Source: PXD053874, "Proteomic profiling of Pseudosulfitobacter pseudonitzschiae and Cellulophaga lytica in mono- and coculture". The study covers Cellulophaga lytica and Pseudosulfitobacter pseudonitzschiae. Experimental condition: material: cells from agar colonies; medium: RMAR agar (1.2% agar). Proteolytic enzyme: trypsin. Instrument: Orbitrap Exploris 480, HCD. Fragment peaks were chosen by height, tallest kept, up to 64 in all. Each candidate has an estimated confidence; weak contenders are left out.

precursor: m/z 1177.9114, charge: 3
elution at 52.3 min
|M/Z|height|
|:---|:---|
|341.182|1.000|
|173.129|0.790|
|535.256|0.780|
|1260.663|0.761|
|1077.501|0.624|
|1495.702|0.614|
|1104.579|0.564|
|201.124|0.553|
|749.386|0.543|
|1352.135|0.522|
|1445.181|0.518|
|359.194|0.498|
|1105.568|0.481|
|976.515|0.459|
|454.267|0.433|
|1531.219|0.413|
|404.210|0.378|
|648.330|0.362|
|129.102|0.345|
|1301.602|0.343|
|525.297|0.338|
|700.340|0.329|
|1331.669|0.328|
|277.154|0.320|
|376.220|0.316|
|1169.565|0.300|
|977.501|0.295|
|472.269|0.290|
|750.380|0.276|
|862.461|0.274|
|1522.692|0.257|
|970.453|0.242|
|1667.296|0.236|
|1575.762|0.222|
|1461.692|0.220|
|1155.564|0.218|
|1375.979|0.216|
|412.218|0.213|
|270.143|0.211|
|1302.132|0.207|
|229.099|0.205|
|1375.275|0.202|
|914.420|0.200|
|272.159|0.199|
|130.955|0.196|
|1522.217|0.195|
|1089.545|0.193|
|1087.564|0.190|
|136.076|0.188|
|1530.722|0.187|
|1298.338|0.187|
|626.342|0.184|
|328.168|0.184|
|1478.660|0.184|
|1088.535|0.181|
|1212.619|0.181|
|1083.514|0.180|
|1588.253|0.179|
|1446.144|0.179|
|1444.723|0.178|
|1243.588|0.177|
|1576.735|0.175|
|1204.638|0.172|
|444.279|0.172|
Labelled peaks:
mz,ion
404.210,y3 +QEK
535.256,y4 +M
648.330,y5 +L
749.386,y6 +T
862.461,y7 +L
976.515,y8 +N
1104.579,y9 +Q
1260.663,y11 +GV
1575.762,y14 +DEA
1530.722,y26^2
201.124,b2 +SI
359.194,b4 +SA
472.269,b5 +L
129.102,y1-H2O
1087.564,y9-NH3
1088.535,y19-H2O^2
1522.217,y26-NH3^2
270.143,b3-H2O
341.182,b4-H2O
454.267,b5-H2O
525.297,b6-H2O
626.342,b7-H2O
970.453,b17-NH3^2
173.129,a2
444.279,a5
272.159,internal ISA
136.076,imm(Y)
1531.219,y26^2 iso1
Best candidate: SISALATWTYEDYKDVLDEAGVQNLTLMQEK
Est. probability: 90%
Mods: none
Elemental formula: C156H243N37O54S
Calculated monoisotopic mass: 3530.7127 Da
Protein: histidine kinase (Celly_1239, F0RGN8)
Residues: 460-490
Protein's organism: Cellulophaga lytica
Measured neutral mass: 3530.712 Da
Residues whose order the peaks leave open: S1-I2, S3-A4, A6-L17, D18-A20, G21-V22, Q29-K31